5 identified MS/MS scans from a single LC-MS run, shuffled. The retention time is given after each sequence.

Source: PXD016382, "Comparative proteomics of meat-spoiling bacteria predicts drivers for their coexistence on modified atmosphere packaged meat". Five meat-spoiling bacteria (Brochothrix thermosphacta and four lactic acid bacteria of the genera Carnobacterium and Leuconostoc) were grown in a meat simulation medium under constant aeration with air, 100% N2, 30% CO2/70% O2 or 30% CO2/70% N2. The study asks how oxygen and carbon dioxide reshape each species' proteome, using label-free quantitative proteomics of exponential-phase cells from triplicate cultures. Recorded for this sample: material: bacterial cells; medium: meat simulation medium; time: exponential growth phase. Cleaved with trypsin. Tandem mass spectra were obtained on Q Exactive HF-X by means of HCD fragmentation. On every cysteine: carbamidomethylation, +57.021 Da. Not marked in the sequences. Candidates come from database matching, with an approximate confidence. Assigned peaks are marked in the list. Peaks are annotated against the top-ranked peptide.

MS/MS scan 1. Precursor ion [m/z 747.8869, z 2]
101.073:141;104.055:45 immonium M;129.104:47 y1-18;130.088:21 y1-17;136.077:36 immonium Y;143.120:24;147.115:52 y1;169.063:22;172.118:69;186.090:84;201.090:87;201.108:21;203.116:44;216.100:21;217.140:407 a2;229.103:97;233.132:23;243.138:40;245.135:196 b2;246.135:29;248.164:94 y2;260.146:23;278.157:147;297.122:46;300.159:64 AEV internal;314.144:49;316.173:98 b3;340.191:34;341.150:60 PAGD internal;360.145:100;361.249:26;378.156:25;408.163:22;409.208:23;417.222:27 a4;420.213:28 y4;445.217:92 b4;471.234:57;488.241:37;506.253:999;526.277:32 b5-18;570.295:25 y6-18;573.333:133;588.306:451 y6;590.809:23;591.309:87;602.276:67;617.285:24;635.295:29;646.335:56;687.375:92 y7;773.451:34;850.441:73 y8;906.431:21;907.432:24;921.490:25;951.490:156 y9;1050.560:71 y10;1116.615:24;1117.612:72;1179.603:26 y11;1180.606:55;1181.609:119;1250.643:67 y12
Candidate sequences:
1) MIAEVTYVPAGDTK, 0.99
Recorded at 44.2 min

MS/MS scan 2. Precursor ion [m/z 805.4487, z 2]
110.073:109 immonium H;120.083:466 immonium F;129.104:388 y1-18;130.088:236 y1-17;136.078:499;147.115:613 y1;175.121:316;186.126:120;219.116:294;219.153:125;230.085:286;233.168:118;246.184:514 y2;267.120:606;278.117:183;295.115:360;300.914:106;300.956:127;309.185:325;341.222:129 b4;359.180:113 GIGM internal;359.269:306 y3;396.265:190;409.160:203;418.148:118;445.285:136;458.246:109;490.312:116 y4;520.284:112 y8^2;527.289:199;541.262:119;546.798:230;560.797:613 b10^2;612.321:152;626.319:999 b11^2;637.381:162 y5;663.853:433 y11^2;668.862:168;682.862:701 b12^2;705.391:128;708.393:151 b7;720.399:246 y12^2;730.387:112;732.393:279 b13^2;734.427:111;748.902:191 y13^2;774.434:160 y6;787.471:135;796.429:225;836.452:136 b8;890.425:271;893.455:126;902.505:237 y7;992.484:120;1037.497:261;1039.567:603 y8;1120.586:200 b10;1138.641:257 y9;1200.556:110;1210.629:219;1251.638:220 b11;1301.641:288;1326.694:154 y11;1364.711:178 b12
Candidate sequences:
1) LGIGMVHQHFMLVK, 0.99
Probably mixed in: M(ox)FNYFCNDVQVR (2+, m/z 804.86): 175.12: y1; 295.12: b2; 409.16: b3; 890.43: y7; 1037.50: y8; 1200.56: y9
Recorded at 48.1 min

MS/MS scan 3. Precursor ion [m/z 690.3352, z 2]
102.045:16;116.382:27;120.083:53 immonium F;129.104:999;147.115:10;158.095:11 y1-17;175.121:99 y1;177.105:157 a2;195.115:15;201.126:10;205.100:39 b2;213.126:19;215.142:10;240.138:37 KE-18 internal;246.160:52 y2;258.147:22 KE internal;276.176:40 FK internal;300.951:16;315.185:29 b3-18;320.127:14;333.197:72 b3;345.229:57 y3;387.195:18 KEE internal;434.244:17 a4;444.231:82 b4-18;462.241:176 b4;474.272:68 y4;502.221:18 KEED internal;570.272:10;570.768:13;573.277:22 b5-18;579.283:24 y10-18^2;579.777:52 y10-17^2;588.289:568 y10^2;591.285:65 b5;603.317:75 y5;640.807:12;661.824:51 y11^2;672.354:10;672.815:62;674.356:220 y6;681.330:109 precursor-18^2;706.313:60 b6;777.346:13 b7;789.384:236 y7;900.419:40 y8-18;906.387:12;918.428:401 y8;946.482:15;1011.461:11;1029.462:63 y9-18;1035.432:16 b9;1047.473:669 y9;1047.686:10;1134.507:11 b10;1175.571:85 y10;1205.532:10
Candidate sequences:
1) GFKEEDAEEVAR, 0.99
Recorded at 31.3 min

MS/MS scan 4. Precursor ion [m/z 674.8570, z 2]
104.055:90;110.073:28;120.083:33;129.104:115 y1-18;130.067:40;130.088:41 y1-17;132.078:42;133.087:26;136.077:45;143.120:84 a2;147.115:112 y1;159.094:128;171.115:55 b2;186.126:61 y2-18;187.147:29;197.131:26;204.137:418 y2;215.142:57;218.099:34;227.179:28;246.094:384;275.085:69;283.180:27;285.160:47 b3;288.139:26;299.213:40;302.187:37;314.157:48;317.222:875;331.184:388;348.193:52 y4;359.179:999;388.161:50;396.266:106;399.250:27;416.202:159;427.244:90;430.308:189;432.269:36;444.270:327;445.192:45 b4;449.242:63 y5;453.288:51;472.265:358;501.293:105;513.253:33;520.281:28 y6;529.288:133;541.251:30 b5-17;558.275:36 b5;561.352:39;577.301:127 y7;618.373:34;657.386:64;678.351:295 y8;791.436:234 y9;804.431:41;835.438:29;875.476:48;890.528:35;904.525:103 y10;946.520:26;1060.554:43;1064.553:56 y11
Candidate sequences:
1) GLNCLITGATGSGK, 0.99
Probably mixed in: WTNAAGESVWVK (2+, m/z 674.35): 288.14: b2; 432.27: y3; 618.37: y5; 804.43: y7; 875.48: y8; 1060.55: y10
Recorded at 45.1 min

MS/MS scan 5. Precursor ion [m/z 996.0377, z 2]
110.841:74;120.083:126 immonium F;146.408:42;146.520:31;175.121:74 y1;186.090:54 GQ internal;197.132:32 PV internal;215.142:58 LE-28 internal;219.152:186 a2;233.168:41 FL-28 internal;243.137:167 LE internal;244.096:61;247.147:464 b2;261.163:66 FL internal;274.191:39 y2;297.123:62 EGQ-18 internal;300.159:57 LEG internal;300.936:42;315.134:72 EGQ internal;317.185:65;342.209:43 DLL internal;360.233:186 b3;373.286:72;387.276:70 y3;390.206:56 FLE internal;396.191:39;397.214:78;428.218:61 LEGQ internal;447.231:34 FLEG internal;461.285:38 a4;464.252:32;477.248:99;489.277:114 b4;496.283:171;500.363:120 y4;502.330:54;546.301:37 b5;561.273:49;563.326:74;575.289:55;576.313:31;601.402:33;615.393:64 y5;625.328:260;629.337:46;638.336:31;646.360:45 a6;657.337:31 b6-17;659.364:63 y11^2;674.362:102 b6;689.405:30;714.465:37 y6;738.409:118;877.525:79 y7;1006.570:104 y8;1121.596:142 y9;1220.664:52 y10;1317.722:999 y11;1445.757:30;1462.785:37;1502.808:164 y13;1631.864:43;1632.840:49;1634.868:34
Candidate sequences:
1) VFLEGQPVDEYVDLLVR, 0.99
Probably mixed in: DAGLTASDIDEVILVGGSTR (2+, m/z 995.02): 244.10: b3; 477.25: y5; 576.31: y6; 689.41: y7
Recorded at 64.1 min